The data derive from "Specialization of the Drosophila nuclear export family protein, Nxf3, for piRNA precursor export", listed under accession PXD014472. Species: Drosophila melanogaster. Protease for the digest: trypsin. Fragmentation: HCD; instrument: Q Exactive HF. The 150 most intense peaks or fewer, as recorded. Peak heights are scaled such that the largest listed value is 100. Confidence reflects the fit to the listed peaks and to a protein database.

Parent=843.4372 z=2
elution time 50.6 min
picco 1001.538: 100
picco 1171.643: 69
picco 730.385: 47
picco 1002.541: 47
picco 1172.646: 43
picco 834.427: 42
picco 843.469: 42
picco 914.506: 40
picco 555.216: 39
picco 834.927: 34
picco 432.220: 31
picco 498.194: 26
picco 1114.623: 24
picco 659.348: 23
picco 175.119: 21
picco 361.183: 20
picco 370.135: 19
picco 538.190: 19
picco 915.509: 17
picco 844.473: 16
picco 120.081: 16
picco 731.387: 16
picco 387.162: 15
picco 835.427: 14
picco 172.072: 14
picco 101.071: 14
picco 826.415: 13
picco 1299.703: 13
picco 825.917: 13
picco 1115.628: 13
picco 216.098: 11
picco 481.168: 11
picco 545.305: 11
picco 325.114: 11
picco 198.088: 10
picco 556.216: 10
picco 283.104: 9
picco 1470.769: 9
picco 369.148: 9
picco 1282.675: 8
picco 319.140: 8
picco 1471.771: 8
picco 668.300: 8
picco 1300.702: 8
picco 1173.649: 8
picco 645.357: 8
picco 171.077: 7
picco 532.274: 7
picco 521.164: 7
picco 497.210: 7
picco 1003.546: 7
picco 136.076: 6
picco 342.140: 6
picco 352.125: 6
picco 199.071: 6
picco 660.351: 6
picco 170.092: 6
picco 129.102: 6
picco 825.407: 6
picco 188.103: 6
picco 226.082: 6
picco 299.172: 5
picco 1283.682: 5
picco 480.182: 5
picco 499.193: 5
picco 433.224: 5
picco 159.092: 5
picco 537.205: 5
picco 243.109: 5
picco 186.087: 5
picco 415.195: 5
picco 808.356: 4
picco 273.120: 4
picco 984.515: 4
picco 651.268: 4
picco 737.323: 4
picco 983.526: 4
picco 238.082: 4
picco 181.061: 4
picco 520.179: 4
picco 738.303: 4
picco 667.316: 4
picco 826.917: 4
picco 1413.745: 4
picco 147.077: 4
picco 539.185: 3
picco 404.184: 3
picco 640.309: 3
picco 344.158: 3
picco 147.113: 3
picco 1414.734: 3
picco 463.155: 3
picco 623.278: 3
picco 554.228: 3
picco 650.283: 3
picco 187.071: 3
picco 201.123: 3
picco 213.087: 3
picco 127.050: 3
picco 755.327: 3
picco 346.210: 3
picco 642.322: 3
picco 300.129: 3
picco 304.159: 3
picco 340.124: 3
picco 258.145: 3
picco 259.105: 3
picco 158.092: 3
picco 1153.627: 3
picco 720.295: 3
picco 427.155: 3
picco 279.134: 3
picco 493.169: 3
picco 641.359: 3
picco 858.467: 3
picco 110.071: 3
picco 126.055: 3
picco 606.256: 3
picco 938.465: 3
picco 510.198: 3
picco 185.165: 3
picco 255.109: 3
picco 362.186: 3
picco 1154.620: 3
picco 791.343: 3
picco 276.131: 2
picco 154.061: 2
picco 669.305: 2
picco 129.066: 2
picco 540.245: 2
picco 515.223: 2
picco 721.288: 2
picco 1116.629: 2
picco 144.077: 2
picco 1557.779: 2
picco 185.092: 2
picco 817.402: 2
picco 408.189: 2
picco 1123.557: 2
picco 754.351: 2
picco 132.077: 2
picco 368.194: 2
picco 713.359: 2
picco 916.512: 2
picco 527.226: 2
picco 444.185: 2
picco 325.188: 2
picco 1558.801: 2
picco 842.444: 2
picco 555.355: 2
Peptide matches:
- QSGNQGLSALANIAGER | almost certain
Modifications: none
Calculated monoisotopic mass: 1684.8493 Da
Backbone bonds with an ion: 14 of 16
Measured neutral mass: 1684.860 Da
Matched peaks: {"1001.538": "y10", "1171.643": "y12", "730.385": "y7", "1002.541": "y10 M+1", "1172.646": "y12 M+1", "834.427": "p-H2O^2", "914.506": "y9", "555.216": "b6-NH3", "834.927": "p-H2O^2 M+1", "432.220": "y4", "498.194": "b5-NH3", "1114.623": "y11", "659.348": "y6", "175.119": "y1", "361.183": "y3", "370.135": "b4-NH3", "915.509": "y9 M+1", "731.387": "y7 M+1", "387.162": "b4", "835.427": "p-H2O^2 M+2", "172.072": "internal-GN", "101.071": "a1", "1299.703": "y13", "1115.628": "y11 M+1", "216.098": "b2", "545.305": "y5", "198.088": "b2-H2O", "556.216": "b6-NH3 M+1", "1470.769": "y15", "369.148": "b4-H2O", "1282.675": "y13-NH3", "1471.771": "y15 M+1", "668.300": "b7-NH3", "1300.702": "y13 M+1", "1173.649": "y12 M+2", "497.210": "b5-H2O", "1003.546": "y10 M+2", "199.071": "b2-NH3", "660.351": "y6 M+1", "188.103": "a2", "299.172": "internal-QGL", "1283.682": "y13-NH3 M+1", "499.193": "b5-NH3 M+1", "433.224": "y4 M+1", "243.109": "internal-NQ", "186.087": "internal-QG", "415.195": "y4-NH3", "273.120": "b3", "984.515": "y10-NH3", "983.526": "y10-H2O", "667.316": "b7-H2O", "1413.745": "y14", "344.158": "y3-NH3", "554.228": "b6-H2O", "187.071": "internal-GE", "201.123": "internal-LS", "755.327": "b8-NH3", "642.322": "y6-NH3", "300.129": "internal-GNQ", "304.159": "y2", "258.145": "internal-GLS", "259.105": "internal-SGN", "158.092": "y1-NH3", "1153.627": "y12-H2O", "938.465": "b10-H2O", "255.109": "b3-H2O", "362.186": "y3 M+1", "1154.620": "y12-H2O M+1", "669.305": "b7-NH3 M+1", "129.066": "internal-AG", "515.223": "b5", "1116.629": "y11 M+2", "144.077": "internal-GN-CO", "1123.557": "b12-H2O", "754.351": "b8-H2O", "713.359": "y7-NH3", "916.512": "y9 M+2"}